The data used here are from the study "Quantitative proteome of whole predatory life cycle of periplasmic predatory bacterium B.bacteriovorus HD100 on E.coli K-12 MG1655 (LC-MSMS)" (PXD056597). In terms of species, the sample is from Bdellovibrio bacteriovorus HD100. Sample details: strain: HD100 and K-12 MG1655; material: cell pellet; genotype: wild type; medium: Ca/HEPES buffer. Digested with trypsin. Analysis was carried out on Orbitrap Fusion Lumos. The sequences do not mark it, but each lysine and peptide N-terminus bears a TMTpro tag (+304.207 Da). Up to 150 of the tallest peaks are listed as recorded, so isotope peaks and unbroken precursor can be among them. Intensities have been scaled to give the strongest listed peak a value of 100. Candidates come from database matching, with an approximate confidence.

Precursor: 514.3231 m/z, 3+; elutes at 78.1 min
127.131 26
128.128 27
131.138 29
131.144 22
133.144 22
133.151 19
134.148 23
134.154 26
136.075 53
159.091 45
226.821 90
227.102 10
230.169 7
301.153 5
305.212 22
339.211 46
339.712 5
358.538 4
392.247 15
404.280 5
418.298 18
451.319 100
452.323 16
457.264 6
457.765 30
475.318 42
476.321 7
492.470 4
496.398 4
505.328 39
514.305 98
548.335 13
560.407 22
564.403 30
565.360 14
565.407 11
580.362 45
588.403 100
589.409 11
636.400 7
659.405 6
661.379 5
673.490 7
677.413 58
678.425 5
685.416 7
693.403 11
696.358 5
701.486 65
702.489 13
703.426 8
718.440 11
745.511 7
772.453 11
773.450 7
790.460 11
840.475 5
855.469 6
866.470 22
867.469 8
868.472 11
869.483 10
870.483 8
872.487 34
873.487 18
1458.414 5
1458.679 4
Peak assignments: 451.32 (y1 +K); 580.36 (y2 +E); 677.41 (y3 +P); 339.21 (y3^2); 840.48 (y4 +Y); 418.30 (b1 +L); 475.32 (b2 +G); 588.40 (b3 +I); 701.49 (b4 +L); 659.41 (y3-H2O); 560.41 (a3); 673.49 (a4); 227.10 (internal PE); 136.08 (imm. Y); 305.21 (intact tag); 127.13 (reporter); 128.13 (reporter); 131.14 (reporter); 131.14 (reporter); 133.14 (reporter); 133.15 (reporter); 134.15 (reporter); 134.15 (reporter); 339.71 (y3^2 iso1); 452.32 (y1 iso1); 476.32 (b2 iso1); 589.41 (b3 iso1); 702.49 (b4 iso1)
Candidate sequences: {"LGILYPEK": "near certain, 99%"}
Formula: C61[13C]14H123N11[15N]4O18
Calculated mass: 1539.9522 Da
Precursor mass error: -3.0 ppm
Explained intensity: 57%
Order taken from the database: none